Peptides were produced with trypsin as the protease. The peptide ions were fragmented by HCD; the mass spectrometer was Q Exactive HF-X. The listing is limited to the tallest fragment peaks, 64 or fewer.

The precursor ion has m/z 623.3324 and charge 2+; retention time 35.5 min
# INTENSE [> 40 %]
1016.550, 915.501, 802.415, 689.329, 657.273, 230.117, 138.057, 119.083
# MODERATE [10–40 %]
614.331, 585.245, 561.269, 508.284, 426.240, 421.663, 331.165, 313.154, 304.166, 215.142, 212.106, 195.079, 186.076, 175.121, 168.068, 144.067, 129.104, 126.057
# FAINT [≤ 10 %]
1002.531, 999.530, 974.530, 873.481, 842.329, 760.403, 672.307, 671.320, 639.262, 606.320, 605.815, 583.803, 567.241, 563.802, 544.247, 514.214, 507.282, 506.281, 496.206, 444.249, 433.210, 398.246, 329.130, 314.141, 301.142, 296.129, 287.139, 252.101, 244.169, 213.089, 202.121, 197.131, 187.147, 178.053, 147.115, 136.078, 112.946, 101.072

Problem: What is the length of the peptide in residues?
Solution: A total of 10 residues.

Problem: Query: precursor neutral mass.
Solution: M = (m/z − 1.00728) × 2 = 1244.650 Da.

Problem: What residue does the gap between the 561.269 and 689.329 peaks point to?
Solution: Subtraction gives 128.060, which matches the residue mass of glutamine (Q) (128.059).

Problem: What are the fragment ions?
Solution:
- y1, 175.121
- y2, 304.166
- y3, 433.210
- y4, 561.269
- y5, 689.329
- y6, 802.415
- y7, 915.501
- y8, 1016.550
- b2, 230.117
- b3, 331.165
- b4, 444.249
- y2-NH3, 287.139
- y4-NH3, 544.247
- y5-H2O, 671.320
- y5-NH3, 672.307
- y8-NH3, 999.530
- y9-H2O++, 563.802
- b2-H2O, 212.106
- b2-NH3, 213.089
- b3-H2O, 313.154
- b3-NH3, 314.141
- b4-H2O, 426.240
- a2, 202.121
- precursor-H2O++, 614.331
- internal TL-CO, 187.147
- internal TL-H2O, 197.131
- internal TL, 215.142
- immonium Q, 101.072

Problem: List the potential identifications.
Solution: TQTLLQQEER
Reliability: near certain